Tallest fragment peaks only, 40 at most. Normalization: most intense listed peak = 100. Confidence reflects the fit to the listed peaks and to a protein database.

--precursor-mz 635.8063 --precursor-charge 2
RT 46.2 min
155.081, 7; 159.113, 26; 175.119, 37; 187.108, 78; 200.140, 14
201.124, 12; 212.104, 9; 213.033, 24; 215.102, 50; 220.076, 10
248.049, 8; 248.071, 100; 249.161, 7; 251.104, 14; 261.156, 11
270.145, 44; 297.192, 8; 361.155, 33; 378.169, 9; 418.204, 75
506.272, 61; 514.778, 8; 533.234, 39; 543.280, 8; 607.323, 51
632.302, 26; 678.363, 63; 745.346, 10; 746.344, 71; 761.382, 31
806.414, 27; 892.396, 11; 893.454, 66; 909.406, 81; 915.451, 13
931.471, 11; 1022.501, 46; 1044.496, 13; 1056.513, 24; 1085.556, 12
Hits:
- DVYSQATPAYR (99%)
Modified residues: none
Formula: C56H83N15O19
Calculated monoisotopic mass: 1269.5990 Da
Precursor mass error: -0.7 ppm
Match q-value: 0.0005
Protein: Uncharacterized protein (THAPSDRAFT_24862, B8CCH2)
Position in protein: 3227-3237
Observed mass: 1269.598 Da
Stretches of unproven order: D1-V2, P8-Y10
Assigned peaks: y1 175.119, a2 187.108, b2 215.102, int ATP 270.145, b3 378.169, y4 506.272, y5 607.323, y6 678.363, y7 806.414, y8 893.454, y9 1056.513

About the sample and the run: For digestion, trypsin was used. Run on Q Exactive.